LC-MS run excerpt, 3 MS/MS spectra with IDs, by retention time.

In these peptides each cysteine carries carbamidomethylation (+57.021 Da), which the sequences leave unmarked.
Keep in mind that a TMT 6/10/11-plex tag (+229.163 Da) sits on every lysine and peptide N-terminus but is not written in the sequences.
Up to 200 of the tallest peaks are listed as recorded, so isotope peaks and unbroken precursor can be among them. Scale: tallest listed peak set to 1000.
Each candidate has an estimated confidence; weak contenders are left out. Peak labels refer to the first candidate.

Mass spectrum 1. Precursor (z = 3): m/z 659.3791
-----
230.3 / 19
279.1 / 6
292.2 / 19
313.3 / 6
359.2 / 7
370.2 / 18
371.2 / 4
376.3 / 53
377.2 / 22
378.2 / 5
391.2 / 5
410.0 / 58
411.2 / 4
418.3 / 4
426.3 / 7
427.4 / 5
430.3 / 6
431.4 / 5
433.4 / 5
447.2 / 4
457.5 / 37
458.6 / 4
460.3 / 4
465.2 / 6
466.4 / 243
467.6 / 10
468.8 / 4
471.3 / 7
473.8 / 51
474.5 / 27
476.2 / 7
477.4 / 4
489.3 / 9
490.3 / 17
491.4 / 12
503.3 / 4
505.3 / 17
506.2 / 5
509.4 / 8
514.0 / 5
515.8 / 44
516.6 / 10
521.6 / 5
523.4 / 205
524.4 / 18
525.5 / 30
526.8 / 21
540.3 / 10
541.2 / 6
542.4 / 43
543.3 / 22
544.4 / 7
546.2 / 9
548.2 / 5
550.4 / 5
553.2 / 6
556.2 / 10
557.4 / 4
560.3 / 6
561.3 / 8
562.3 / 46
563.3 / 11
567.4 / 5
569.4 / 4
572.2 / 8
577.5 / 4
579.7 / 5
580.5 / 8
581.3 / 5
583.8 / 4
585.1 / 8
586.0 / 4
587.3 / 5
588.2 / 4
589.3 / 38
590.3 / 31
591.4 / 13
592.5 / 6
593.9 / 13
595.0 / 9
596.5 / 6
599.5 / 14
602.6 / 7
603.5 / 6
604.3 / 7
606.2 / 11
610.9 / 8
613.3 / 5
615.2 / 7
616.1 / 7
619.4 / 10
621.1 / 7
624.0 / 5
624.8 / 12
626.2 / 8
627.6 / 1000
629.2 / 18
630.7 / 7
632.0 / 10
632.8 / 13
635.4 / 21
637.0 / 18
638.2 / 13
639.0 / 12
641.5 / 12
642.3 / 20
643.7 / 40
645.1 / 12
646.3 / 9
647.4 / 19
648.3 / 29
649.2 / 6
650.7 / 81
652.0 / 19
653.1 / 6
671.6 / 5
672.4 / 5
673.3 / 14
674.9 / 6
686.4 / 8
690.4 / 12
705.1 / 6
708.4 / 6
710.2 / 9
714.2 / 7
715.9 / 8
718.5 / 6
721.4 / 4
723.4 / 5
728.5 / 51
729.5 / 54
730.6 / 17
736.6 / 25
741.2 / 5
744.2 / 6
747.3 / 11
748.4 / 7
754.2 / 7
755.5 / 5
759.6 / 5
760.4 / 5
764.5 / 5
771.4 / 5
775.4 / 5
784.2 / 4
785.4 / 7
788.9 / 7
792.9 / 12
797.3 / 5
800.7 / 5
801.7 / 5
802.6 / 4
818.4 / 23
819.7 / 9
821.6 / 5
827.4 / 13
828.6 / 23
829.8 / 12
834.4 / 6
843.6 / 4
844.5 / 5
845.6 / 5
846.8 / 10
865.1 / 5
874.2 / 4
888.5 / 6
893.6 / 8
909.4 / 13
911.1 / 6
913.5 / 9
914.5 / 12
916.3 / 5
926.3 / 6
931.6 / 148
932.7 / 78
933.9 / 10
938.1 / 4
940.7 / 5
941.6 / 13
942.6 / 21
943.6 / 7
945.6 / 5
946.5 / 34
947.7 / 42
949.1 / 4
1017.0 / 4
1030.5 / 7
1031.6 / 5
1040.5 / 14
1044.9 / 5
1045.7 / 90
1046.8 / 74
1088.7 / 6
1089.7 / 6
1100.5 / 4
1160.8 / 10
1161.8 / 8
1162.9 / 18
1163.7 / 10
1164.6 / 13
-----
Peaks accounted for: 376.3 y1 +K; 562.3 y3 +GE; 931.6 y7; 466.4 y7^2; 515.8 y8^2 +V; 542.4 b3 +QLA; 818.4 b5 +LY; 946.5 b6 +Q; 1045.7 b7 +V; 523.4 b7^2; 736.6 b12^2; 729.5 y5-H2O; 627.6 a4; 563.3 y3 iso1; 730.6 y5-H2O iso1; 932.7 y7 iso1; 1046.8 b7 iso1
Peptide: QLALYQVPSGQGEK
Certainty: 0.99
Alternatives: none

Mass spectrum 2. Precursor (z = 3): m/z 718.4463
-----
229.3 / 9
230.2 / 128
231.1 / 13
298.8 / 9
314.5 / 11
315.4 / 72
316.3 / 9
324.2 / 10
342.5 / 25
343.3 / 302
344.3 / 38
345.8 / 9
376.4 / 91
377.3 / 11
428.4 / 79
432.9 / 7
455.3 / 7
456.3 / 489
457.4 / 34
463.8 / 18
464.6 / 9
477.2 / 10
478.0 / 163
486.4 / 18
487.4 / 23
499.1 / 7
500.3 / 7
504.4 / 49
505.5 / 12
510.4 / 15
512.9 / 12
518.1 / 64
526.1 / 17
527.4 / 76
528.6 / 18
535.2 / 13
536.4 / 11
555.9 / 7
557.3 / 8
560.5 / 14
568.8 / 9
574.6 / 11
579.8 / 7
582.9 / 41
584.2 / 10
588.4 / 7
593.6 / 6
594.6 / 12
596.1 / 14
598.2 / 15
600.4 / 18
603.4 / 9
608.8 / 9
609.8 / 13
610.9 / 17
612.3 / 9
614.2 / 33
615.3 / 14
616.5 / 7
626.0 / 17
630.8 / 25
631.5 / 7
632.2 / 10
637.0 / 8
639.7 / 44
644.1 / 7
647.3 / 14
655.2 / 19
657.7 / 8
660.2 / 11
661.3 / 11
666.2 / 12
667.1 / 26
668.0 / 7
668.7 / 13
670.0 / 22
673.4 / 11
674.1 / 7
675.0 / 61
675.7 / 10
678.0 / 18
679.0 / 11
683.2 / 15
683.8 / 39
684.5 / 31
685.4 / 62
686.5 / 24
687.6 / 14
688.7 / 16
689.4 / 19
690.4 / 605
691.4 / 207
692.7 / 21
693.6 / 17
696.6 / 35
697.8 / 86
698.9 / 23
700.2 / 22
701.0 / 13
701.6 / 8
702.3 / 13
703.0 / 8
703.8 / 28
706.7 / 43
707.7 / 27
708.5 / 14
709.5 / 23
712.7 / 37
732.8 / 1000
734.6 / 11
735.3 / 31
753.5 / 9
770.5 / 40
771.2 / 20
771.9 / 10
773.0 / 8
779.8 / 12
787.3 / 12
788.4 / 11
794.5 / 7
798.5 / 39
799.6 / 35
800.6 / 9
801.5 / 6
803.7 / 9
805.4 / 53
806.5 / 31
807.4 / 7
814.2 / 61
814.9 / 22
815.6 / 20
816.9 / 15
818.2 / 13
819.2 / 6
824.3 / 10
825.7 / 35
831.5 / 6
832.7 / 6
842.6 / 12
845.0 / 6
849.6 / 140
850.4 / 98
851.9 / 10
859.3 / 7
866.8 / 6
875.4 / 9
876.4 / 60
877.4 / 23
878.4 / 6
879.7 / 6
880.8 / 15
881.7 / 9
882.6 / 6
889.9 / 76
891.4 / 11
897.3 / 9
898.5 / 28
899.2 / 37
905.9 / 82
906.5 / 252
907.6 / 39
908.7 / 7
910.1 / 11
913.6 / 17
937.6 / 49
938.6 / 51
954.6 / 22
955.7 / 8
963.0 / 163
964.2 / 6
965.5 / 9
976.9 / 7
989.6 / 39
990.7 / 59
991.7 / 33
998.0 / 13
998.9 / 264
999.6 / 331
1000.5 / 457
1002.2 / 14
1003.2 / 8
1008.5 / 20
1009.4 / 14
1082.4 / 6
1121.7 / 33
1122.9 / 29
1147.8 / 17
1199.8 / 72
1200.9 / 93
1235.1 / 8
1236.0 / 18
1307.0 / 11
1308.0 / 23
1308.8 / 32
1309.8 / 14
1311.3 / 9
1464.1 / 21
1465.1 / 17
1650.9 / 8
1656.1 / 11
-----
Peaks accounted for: 376.4 y1 +K; 504.4 y2 +Q; 690.4 y3 +W; 805.4 y4 +D; 989.6 y6 +LA; 1199.8 y8 +PL; 814.2 y12^2; 849.6 y13^2 +A; 906.5 y14^2 +I; 343.3 b1 +L; 456.3 b2 +I; 527.4 b3 +A; 685.4 b5 +SA; 798.5 b6 +L; 954.6 b7 +R; 478.0 b7^2; 582.9 b9^2 +PL; 639.7 b10^2 +L; 675.0 b11^2 +A; 1464.1 b12 +D; 732.8 b12^2; 825.7 b13^2 +W; 487.4 y2-NH3; 315.4 a1; 428.4 a2; 377.3 y1 iso1; 457.4 b2 iso1; 505.5 y2 iso1; 528.6 b3 iso1; 686.5 b5 iso1; 691.4 y3 iso1; 806.5 y4 iso1; 955.7 b7 iso1; 1465.1 b12 iso1
Peptide: LIASALRPLLADWQK
Certainty: 0.99
Alternatives: none

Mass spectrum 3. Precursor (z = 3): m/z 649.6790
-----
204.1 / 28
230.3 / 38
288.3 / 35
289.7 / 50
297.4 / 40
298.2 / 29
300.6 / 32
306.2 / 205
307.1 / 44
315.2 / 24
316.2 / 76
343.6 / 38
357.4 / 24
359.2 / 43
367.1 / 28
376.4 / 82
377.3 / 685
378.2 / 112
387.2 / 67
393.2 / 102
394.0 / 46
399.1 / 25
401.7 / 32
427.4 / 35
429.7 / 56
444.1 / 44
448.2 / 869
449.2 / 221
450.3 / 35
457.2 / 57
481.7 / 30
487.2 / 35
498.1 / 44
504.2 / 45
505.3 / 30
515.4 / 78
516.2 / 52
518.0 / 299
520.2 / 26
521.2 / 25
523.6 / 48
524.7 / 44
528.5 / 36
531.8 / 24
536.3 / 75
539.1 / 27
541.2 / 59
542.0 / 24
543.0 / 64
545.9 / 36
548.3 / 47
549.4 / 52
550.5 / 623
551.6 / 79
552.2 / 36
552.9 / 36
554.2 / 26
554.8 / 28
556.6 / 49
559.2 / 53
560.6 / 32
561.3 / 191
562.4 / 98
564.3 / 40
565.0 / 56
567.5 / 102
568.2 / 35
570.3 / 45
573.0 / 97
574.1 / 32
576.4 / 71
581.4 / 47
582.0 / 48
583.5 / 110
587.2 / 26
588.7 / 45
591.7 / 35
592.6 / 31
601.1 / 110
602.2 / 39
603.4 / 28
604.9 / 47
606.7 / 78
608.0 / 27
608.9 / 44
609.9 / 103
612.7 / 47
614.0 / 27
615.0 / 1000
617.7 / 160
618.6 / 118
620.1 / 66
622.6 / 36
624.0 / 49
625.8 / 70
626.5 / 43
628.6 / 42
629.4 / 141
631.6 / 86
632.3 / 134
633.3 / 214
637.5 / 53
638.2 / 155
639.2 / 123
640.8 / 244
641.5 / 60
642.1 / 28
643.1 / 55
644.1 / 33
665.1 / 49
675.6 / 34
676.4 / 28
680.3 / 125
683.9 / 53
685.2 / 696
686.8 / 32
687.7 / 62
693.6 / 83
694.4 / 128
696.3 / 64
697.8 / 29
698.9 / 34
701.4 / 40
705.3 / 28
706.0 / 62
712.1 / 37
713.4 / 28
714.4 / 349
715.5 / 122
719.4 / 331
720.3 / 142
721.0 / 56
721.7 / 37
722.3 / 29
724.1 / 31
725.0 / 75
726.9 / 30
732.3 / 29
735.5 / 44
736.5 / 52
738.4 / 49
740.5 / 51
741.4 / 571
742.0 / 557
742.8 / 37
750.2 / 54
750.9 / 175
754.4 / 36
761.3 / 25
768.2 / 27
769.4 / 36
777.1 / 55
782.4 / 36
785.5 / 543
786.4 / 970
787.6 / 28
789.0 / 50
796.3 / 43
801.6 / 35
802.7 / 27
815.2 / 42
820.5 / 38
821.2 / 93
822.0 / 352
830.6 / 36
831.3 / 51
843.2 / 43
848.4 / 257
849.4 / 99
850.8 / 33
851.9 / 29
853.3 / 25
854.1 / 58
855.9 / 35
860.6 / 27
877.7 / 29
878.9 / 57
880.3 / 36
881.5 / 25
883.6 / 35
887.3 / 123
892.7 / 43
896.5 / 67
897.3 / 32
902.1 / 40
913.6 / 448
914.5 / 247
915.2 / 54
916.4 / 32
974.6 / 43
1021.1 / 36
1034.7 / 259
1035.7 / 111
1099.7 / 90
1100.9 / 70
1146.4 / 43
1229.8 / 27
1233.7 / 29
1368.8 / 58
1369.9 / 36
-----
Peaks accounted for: 306.2 y2 +MR; 377.3 y3 +A; 448.2 y4 +A; 561.3 y5 +L; 719.4 y7 +AS; 848.4 y8 +E; 518.0 y9^2 +W; 1233.7 y11 +AQ; 617.7 y11^2; 714.4 b4; 785.5 b5 +A; 913.6 b6 +Q; 1099.7 b7 +W; 550.5 b7^2; 615.0 b8^2 +E; 750.9 b11^2 +ASL; 887.3 b14^2 +AAM; 573.0 y10-H2O^2; 685.2 b10-H2O^2; 741.4 b11-H2O^2; 378.2 y3 iso1; 449.2 y4 iso1; 715.5 b4 iso1; 720.3 y7 iso1; 849.4 y8 iso1; 914.5 b6 iso1; 1100.9 b7 iso1
Peptide: EELIAQWEASLAAMR
Certainty: 0.99
Alternatives: none

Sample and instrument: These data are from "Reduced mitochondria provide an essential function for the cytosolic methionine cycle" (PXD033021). The sample comes from Paratrimastix pyriformis. Experimental condition: material: cells; tmt channels: differential centrifugation subcellular fractions (LOPIT). Protease: trypsin. Spectra from Orbitrap Fusion, fragmentation method CID. Fragments were measured at unit resolution, so match them within 0.5 m/z.